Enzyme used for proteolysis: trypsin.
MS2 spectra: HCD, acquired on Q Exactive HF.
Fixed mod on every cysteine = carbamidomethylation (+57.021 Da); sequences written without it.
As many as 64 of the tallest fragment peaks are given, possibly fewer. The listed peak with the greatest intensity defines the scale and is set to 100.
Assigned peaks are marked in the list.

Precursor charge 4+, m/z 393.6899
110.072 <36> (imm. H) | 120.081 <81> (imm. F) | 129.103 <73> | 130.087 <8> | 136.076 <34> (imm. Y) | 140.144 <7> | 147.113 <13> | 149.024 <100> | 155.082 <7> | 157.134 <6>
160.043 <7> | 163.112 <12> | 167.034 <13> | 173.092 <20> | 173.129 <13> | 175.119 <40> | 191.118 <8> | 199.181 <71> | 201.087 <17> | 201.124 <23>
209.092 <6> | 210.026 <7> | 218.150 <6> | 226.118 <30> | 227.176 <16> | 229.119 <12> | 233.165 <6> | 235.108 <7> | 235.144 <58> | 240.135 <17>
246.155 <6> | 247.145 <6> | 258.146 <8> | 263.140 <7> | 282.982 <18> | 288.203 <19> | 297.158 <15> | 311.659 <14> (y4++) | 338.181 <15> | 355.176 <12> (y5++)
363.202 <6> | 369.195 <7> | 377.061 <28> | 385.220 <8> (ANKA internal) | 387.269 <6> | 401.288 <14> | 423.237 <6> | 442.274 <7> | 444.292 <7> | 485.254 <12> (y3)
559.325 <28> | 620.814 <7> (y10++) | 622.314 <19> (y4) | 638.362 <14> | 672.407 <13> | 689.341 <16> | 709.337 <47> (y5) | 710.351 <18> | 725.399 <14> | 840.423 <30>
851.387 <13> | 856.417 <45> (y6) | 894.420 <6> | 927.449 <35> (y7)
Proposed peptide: MAEANKAFSHYRF
P(correct): 99%
Other candidates: none found
Molecular formula: C71H102N20O19S
Calculated mass: 1570.7351 Da
Share of listed intensity explained: 27%
Bonds covered: 6 of 12
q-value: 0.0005
Measured neutral mass: 1570.730 Da
Order not fixed by the main ion series: M1-E3, A4-K6, Y11-F13